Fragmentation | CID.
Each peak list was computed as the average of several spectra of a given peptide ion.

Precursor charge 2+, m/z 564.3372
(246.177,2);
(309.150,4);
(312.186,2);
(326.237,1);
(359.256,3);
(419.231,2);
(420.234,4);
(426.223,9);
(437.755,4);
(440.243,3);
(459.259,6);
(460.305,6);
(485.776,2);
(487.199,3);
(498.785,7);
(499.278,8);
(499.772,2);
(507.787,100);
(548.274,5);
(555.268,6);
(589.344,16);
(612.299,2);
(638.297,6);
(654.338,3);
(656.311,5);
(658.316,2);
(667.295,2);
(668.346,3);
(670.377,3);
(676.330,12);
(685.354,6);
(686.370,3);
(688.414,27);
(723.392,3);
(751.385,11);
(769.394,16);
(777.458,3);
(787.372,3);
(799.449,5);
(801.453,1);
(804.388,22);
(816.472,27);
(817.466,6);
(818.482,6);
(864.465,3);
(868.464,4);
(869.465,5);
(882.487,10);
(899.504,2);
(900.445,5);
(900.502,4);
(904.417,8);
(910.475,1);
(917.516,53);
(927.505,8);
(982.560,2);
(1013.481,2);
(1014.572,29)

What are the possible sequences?
IPTQVETLVK - 99%

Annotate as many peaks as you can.
* 246.177 = y(2)
* 359.256 = y(3)
* 460.305 = y(4)
* 589.344 = y(5)
* 688.414 = y(6)
* 816.472 = y(7)
* 917.516 = y(8)
* 459.259 = y(8)++
* 1014.572 = y(9)
* 507.787 = y(9)++
* 312.186 = b(3)
* 440.243 = b(4)
* 668.346 = b(6)
* 769.394 = b(7)
* 882.487 = b(8)
* 799.449 = y(7)-NH3
* 899.504 = y(8)-H2O
* 900.502 = y(8)-NH3
* 498.785 = y(9)-H2O++
* 499.278 = y(9)-NH3++
* 751.385 = b(7)-H2O
* 864.465 = b(8)-H2O
* 426.223 = internal-PTQV
* 555.268 = internal-PTQVE
* 656.311 = internal-PTQVET
* 499.772 = y(9)-NH3++ 13C
* 817.466 = y(7) 13C
* 818.482 = y(7) 13C2